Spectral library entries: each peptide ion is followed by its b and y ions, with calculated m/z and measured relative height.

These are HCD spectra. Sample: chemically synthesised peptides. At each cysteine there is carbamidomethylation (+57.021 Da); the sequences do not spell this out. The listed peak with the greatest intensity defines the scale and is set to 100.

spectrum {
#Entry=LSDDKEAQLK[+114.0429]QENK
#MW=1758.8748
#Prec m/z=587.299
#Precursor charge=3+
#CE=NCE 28
147.113  3 [y1]
201.123  13 [b2]
261.156  8 [y2]
316.150  1 [b3]
380.701  4 [y5²⁺]
390.198  4 [y3]
431.177  2 [b4]
437.243  5 [y6²⁺]
444.209  4 [b8²⁺]
518.257  11 [y4]
536.791  1 [y8²⁺]
559.272  1 [b5]
621.820  4 [b10²⁺]
665.360  6 [y10²⁺]
685.849  1 [b11²⁺]
688.315  3 [b6]
722.873  14 [y11²⁺]
750.370  2 [b12²⁺]
759.352  5 [b7]
760.395  17 [y5]
780.387  51 [y12²⁺]
807.392  2 [b13²⁺]
823.903  100 [y13²⁺]
873.479  10 [y6]
887.411  10 [b8]
1000.495  4 [b9]
1001.537  3 [y7]
1072.575  3 [y8]
1201.617  2 [y9]
}

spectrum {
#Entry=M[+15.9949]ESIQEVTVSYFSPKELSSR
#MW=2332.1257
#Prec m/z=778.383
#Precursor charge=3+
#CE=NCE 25
277.085  41 [b2]
364.117  18 [b3]
605.260  6 [b5]
650.830  24 [y11²⁺]
700.364  12 [y12²⁺]
734.303  6 [b6]
750.888  41 [y13²⁺]
800.422  41 [y14²⁺]
864.944  59 [y15²⁺]
903.489  12 [y8]
928.973  100 [y16²⁺]
985.515  47 [y17²⁺]
1029.031  94 [y18²⁺]
1050.558  6 [y9]
1093.552  12 [y19²⁺]
1300.653  12 [y11]
}

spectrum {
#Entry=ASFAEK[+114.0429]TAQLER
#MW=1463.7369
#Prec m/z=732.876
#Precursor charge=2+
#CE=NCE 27
159.076  4 [b2]
175.119  21 [y1]
304.162  22 [y2]
306.145  21 [b3]
377.182  18 [b4]
417.246  31 [y3]
425.209  2 [b7²⁺]
480.267  10 [y7²⁺]
506.225  12 [b5]
544.788  17 [y8²⁺]
545.304  34 [y4]
580.307  41 [y9²⁺]
616.341  49 [y5]
645.820  2 [b11²⁺]
653.841  55 [y10²⁺]
697.357  14 [y11²⁺]
717.389  100 [y6]
748.362  21 [b6]
849.410  9 [b7]
920.447  7 [b8]
959.527  65 [y7]
1048.506  8 [b9]
1088.569  60 [y8]
1159.607  39 [y9]
1161.590  6 [b10]
1290.632  6 [b11]
1306.675  6 [y10]
}

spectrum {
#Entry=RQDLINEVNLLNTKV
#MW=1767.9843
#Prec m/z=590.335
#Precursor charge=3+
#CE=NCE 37
118.086  8 [y1]
246.181  17 [y2]
285.167  3 [b2]
313.685  3 [b5²⁺]
347.229  13 [y3]
370.706  3 [b6²⁺]
400.194  60 [b3]
435.227  16 [b7²⁺]
461.272  26 [y4]
513.278  100 [b4]
574.356  25 [y5]
626.362  70 [b5]
687.440  10 [y6]
740.405  56 [b6]
801.483  31 [y7]
869.448  79 [b7]
900.551  8 [y8]
968.516  6 [b8]
1082.559  11 [b9]
}

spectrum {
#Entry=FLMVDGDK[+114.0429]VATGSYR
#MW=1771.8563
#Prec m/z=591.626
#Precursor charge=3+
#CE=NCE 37
175.119  18 [y1]
261.160  42 [b2]
338.182  4 [y2]
392.200  6 [b3]
425.214  5 [y3]
482.236  29 [y4]
555.781  2 [y9²⁺]
583.283  48 [y5]
584.291  14 [y10²⁺]
654.321  100 [y6]
691.339  3 [y12²⁺]
753.389  49 [y7]
995.527  11 [y8]
1110.554  4 [y9]
1167.575  10 [y10]
1282.602  16 [y11]
1381.671  2 [y12]
}

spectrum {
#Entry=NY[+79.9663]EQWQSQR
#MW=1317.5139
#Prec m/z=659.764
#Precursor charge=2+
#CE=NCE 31
175.119  24 [y1]
303.178  14 [y2]
358.080  76 [b2]
390.210  81 [y3]
487.122  34 [b3]
518.268  75 [y4]
615.181  21 [b4]
704.347  100 [y5]
801.260  8 [b5]
832.406  62 [y6]
929.319  2 [b6]
961.449  90 [y7]
1204.478  10 [y8]
}

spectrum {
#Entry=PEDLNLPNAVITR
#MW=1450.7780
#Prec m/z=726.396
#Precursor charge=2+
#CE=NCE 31
175.119  12 [y1]
227.103  13 [b2]
276.167  4 [y2]
342.130  41 [b3]
389.251  5 [y3]
455.214  10 [b4]
488.319  3 [y4]
559.356  1 [y5]
569.257  13 [b5]
673.399  4 [y6]
682.341  13 [b6]
770.452  100 [y7]
883.536  21 [y8]
997.579  28 [y9]
1110.663  9 [y10]
1225.690  16 [y11]
1354.733  5 [y12]
}

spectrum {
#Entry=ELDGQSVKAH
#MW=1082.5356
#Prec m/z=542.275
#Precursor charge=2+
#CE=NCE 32
156.077  100 [y1]
227.114  18 [y2]
243.134  6 [b2]
355.209  20 [y3]
358.161  1 [b3]
363.698  10 [y7²⁺]
421.212  15 [y8²⁺]
454.277  8 [y4]
477.754  6 [y9²⁺]
541.309  30 [y5]
726.389  17 [y7]
841.416  32 [y8]
928.473  15 [b9]
954.500  1 [y9]
}

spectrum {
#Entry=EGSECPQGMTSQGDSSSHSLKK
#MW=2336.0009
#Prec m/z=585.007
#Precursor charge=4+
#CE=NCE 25
147.113  4 [y1]
187.071  1 [b2]
274.103  2 [b3]
275.208  2 [y2]
391.867  2 [y11³⁺]
403.146  3 [b4]
420.877  4 [y12³⁺]
437.243  5 [y8²⁺]
454.560  7 [y13³⁺]
475.324  2 [y4]
494.757  3 [y9²⁺]
498.240  2 [y14³⁺]
517.247  1 [y15³⁺]
523.267  23 [y10²⁺]
563.177  21 [b5]
587.297  21 [y11²⁺]
592.284  71 [y17³⁺]
612.383  1 [y5]
630.813  51 [y12²⁺]
645.628  22 [y18³⁺]
660.229  3 [b6]
681.336  84 [y13²⁺]
699.415  1 [y6]
746.857  21 [y14²⁺]
775.367  100 [y15²⁺]
786.447  1 [y7]
788.288  3 [b7]
839.397  5 [y16²⁺]
845.309  16 [b8]
873.479  4 [y8]
887.923  7 [y17²⁺]
976.350  3 [b9]
1045.527  5 [y10]
1077.398  1 [b10]
}

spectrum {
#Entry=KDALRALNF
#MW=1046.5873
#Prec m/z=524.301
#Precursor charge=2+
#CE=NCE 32
166.086  14 [y1]
244.129  7 [b2]
280.129  9 [y2]
315.166  2 [b3]
384.740  5 [b7²⁺]
428.250  2 [b4]
441.761  16 [b8²⁺]
584.352  3 [b5]
620.352  9 [y5]
655.389  4 [b6]
733.436  12 [y6]
768.473  14 [b7]
804.473  50 [y7]
882.516  10 [b8]
919.500  100 [y8]
}